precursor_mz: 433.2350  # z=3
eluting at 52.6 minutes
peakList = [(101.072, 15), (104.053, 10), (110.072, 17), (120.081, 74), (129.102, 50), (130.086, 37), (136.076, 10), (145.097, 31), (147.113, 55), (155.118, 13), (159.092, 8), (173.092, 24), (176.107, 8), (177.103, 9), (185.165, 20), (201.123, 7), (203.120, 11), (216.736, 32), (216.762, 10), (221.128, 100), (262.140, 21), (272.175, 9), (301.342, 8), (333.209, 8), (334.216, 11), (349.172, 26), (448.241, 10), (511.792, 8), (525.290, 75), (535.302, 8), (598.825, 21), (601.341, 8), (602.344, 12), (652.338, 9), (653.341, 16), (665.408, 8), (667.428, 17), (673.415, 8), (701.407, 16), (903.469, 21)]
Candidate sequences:
1) TFGQRFLVSDK (confidence 99%)
Chemical formula: C59H92N16O17; Share of listed intensity explained: 56%; Bond coverage: 6 of 10; Protein's organism: Mus musculus; Precursor neutral mass: 1296.683 Da
Peak assignments:
147.113: y1
262.140: y2
349.172: y3
448.241: y4
525.290: y9^2
598.825: y10^2
129.102: y1-H2O
130.086: y1-NH3
221.128: a2
101.072: imm. Q
120.081: imm. F

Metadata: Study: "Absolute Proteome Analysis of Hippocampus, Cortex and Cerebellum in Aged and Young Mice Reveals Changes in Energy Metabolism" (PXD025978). Organism(s): Mus musculus. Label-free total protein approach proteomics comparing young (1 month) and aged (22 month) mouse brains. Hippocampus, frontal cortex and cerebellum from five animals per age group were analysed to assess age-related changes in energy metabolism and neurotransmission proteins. Sample conditions: strain: C57BL/10J; extract: SDS lysate, MED FASP LysC and trypsin digest. Digested with trypsin. The mass spectrometer used was Q Exactive HF, with HCD as the fragmentation method.